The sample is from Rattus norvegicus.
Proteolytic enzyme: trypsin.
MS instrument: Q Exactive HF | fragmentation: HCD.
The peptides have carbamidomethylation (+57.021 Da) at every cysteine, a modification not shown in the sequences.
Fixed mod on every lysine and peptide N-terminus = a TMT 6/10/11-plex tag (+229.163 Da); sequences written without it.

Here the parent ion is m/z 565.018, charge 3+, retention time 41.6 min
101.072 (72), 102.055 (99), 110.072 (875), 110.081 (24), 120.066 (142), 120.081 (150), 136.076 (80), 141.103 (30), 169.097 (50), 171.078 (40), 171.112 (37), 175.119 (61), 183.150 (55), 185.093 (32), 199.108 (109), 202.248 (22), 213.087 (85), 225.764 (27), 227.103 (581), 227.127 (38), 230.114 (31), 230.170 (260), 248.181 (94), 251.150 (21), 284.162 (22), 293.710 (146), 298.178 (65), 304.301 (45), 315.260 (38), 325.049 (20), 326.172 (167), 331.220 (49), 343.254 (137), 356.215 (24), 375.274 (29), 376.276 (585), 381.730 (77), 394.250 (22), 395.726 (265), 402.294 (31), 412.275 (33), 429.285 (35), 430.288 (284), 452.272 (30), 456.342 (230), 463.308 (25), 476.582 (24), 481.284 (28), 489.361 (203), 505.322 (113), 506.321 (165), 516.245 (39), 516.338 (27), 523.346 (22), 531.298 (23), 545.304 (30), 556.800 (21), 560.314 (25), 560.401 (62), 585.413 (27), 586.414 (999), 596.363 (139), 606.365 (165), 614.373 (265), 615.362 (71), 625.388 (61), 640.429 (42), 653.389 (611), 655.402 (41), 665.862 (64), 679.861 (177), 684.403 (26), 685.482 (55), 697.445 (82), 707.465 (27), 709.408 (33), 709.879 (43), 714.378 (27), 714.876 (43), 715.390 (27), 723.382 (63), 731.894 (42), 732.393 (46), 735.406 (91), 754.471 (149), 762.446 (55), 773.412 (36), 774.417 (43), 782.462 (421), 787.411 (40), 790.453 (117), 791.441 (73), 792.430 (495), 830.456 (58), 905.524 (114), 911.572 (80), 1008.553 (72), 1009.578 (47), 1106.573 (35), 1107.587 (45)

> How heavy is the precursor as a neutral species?
1692.032 Da, calculated as (m/z − 1.00728) × 3.

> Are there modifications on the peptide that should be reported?
None to report.

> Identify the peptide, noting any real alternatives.
TVPSPAPEVPLK
Certainty: 0.99

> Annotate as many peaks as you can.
{"immonium E": 102.055, "cleaved tag": 230.170, "internal VPS": 284.162, "y3++": 293.710, "internal PEV": 326.172, "b1": 331.220, "y1": 376.276, "a2": 402.294, "b2-H2O": 412.275, "b2": 430.288, "y2": 489.361, "y3": 586.414, "b4-H2O": 596.363, "b4": 614.373, "y4": 685.482, "a6": 754.471, "b6": 782.462, "y6": 911.572, "b8": 1008.553}

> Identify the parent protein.
Nuclear pore complex protein Nup98-Nup96 (Nup98, P49793), residues 1095 to 1106.

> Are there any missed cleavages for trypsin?
Missed cleavages: none.

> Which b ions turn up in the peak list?
b1, b2, b4, b6 and b8.